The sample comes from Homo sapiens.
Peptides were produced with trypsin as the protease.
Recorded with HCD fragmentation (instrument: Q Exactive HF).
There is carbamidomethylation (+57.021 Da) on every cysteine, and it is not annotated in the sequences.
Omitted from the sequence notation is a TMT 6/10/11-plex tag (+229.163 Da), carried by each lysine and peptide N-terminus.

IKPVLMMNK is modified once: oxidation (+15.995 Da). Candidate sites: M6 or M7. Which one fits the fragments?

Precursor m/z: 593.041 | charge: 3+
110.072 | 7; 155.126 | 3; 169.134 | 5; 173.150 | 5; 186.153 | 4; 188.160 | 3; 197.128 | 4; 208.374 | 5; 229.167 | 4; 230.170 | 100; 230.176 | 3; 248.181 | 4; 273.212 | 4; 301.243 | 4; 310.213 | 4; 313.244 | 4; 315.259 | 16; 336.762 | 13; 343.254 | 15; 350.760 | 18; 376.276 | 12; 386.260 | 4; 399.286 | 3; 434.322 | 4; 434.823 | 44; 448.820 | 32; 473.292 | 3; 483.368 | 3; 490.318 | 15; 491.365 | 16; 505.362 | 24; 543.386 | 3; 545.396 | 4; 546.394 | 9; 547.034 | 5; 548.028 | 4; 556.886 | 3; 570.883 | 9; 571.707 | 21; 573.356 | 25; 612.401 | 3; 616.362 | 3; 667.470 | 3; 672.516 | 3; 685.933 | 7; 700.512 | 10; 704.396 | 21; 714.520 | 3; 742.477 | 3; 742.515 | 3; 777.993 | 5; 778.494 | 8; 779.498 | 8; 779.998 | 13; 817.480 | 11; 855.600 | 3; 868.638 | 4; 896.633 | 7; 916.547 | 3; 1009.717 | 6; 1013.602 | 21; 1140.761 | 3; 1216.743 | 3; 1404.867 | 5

Judged by b6++ at 570.883 and b6 at 1140.761, the fit is to M7 and not to M6. The modification is on M7: IKPVLMM[Oxidation]NK.

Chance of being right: 0.98
Matched peaks: y1 (376.276); y2 (490.318); b1 (343.254); b2 (700.512); b2++ (350.760); b3++ (399.286); b4 (896.633); b4++ (448.820); b5 (1009.717); b5++ (505.362); b6 (1140.761); b6++ (570.883); y2-NH3 (473.292); y3-CH4SO (573.356); y4-CH4SO (704.396); y5-CH4SO (817.480); y6-CH4SO (916.547); y7-CH4SO (1013.602); a1 (315.259); a2 (672.516); a4 (868.638); p-CH4SO+++ (571.707); PVL internal (310.213); KPVL internal (667.470); tag ion (230.170)